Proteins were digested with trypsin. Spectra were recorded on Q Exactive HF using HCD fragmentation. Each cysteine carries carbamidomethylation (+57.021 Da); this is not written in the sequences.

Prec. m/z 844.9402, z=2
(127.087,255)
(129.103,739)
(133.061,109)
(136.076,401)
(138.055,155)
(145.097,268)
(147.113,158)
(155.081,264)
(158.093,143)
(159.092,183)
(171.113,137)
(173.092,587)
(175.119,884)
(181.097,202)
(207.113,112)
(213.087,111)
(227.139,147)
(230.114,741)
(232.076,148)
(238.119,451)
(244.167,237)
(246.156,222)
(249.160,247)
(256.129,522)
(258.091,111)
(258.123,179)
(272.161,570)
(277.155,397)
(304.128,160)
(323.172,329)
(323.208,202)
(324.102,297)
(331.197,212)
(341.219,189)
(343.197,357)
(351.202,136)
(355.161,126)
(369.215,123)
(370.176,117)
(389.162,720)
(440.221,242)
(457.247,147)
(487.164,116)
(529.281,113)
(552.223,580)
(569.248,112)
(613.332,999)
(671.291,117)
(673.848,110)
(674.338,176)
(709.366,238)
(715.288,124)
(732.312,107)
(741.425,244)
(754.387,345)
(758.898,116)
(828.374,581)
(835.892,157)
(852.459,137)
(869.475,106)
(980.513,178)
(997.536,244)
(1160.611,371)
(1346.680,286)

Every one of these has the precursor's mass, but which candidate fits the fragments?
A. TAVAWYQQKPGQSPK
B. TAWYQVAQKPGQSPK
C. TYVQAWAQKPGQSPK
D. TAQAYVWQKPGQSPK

A. Ion types: b and y; matched: 16 for A, 8 for B, 6 for C and 8 for D.

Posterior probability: 0.99
Explained peaks: 129.103 y1-H2O; 136.076 immonium Y; 145.097 a2; 147.113 y1; 155.081 b2-H2O; 159.092 immonium W; 173.092 b2; 227.139 y2-NH3; 244.167 y2; 272.161 b3; 331.197 y3; 343.197 b4; 529.281 b5; 613.332 y6; 673.848 y11 2+; 674.338 b6-H2O; 709.366 y12 2+; 741.425 y7; 758.898 y13 2+; 852.459 y8-NH3; 869.475 y8; 980.513 y9-NH3; 997.536 y9; 1160.611 y10; 1346.680 y11